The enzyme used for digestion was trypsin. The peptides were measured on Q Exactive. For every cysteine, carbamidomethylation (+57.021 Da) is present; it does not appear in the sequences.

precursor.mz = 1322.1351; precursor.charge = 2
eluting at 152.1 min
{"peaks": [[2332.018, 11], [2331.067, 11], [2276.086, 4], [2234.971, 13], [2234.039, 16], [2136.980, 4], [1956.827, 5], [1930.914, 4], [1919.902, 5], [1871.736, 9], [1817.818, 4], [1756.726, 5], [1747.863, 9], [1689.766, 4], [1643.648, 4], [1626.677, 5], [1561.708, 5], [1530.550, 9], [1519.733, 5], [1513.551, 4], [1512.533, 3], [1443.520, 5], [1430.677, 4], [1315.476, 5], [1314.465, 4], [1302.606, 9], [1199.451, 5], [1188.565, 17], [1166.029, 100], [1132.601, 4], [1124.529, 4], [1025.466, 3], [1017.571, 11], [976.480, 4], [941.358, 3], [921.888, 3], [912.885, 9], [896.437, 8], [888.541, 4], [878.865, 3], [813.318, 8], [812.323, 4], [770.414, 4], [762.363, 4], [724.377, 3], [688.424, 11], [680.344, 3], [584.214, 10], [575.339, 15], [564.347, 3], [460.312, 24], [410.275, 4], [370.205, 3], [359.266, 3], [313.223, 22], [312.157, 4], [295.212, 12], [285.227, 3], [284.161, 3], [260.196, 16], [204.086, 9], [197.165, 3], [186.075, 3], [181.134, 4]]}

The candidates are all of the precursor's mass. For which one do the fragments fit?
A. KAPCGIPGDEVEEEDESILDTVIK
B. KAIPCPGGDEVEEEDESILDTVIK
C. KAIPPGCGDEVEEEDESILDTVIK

It is C, KAIPPGCGDEVEEEDESILDTVIK. The counts of b and y ions that match are 17 for A, 22 for B and 24 for C.

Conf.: 0.99
Explained peaks:
260.196 → y2
359.266 → y3
460.312 → y4
575.339 → y5
688.424 → y6
888.541 → y8
1017.571 → y9
1132.601 → y10
1519.733 → y13
1747.863 → y15
1919.902 → y17
2136.980 → y19
2234.039 → y20
2331.067 → y21
1166.029 → y21 2+
313.223 → b3
410.275 → b4
564.347 → b6
724.377 → b7
896.437 → b9
1025.466 → b10
1124.529 → b11
1626.677 → b15
921.888 → b17 2+
295.212 → b3-H2O
912.885 → b17-H2O 2+
285.227 → a3
584.214 → int(PPGCGD)